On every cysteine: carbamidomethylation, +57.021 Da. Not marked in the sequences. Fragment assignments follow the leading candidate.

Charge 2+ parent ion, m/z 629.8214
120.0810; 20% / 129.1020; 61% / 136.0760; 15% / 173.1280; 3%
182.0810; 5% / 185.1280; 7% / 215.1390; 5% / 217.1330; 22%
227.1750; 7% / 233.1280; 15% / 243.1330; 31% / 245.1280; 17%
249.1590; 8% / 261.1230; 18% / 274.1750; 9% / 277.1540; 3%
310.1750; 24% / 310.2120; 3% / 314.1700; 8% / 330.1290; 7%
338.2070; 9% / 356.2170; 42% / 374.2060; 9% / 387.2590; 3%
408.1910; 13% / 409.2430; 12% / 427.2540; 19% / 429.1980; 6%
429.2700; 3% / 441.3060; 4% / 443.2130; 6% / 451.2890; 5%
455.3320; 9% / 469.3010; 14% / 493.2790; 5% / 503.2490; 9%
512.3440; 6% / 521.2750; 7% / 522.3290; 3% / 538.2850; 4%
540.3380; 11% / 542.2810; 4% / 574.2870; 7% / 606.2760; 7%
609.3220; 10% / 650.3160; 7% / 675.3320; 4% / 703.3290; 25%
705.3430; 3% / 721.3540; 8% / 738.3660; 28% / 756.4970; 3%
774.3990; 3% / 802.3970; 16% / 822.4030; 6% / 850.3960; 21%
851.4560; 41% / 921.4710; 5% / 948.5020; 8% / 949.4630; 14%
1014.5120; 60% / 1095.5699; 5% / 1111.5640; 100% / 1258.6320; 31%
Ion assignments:
- y1 +Y, 182.0810
- y2 +K, 310.1750
- y3 +V, 409.2430
- y4 +E, 538.2850
- y5 +A, 609.3220
- y6 +E, 738.3660
- y7 +I, 851.4560
- y8 +Y, 1014.5120
- y9 +P, 1111.5640
- b2 +FP, 245.1280
- b3 +Y, 408.1910
- b4 +I, 521.2750
- b5 +E, 650.3160
- b6 +A, 721.3540
- b7 +E, 850.3960
- b8 +V, 949.4630
- a2, 217.1330
- a4, 493.2790
- a7, 822.4030
- a8, 921.4710
- parent, 1258.6320
- internal IE-CO, 215.1390
- internal PY-CO, 233.1280
- internal IE, 243.1330
- internal YI-CO, 249.1590
- internal PY, 261.1230
- internal YI, 277.1540
- internal IEA, 314.1700
- internal EAE, 330.1290
- internal PYI, 374.2060
- internal EAEV, 429.1980
- internal IEAE, 443.2130
- internal PYIE, 503.2490
- internal PYIEA, 574.2870
- internal PYIEAE, 703.3290
- Imm-F, 120.0810
- Imm-Y, 136.0760
Interpretation: FPYIEAEVKY, probability 0.99
Elemental formula: C62H87N11O17; Monoisotopic mass: 1257.6281 Da; Mass error: +0.1 ppm; Cleavages seen: 9 of 9; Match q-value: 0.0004; From protein: Glycerol-3-phosphate dehydrogenase, mitochondrial (GPD2, P43304); Observed mass: 1257.628 Da; Order not fixed by the main ion series: none

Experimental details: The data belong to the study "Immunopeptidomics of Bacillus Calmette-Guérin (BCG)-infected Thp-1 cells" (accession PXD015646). Conditions of this sample: organism: Homo sapiens infected with Mycobacterium bovis BCG; strain: THP-1; material: macrophage-like cells (PMA-differentiated); treatment: infection with BCG-GFP; extract: HLA class I-bound peptides (W6/32 immunoprecipitation); fraction: pooled odd HPLC fractions. No protease was used to prepare these peptides. Acquisition was done on Orbitrap Fusion Lumos.